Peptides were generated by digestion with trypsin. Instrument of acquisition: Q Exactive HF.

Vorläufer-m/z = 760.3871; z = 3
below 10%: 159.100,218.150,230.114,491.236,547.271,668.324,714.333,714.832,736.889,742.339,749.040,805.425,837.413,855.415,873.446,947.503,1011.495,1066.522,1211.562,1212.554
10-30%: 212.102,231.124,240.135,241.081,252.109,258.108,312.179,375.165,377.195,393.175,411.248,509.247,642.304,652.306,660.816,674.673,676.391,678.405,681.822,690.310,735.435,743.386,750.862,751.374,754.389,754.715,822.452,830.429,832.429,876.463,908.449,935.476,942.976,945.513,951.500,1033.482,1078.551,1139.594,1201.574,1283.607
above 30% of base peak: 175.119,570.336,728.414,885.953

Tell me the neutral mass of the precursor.
Mass (neutral) 2278.139 Da, computed as (m/z − 1.00728) × 3.

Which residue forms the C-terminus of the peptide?
Residue: arginine (R).

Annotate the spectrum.
y1 (175.119) | y5 (570.336) | y7 (832.429) | y8 (945.513) | y10 (1139.594) | y13++ (736.889) | y16++ (885.953) | y17++ (942.976) | y18++ (1011.495) | y18+++ (674.673) | b4 (509.247) | b15++ (855.415) | b2-H2O (240.135) | b3-H2O (377.195) | b4-H2O (491.236) | precursor-H2O+++ (754.389) | precursor-NH3+++ (754.715)

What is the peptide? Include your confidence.
EKHNPNSPHVGHIFDPAVQR
Probability correct: 99%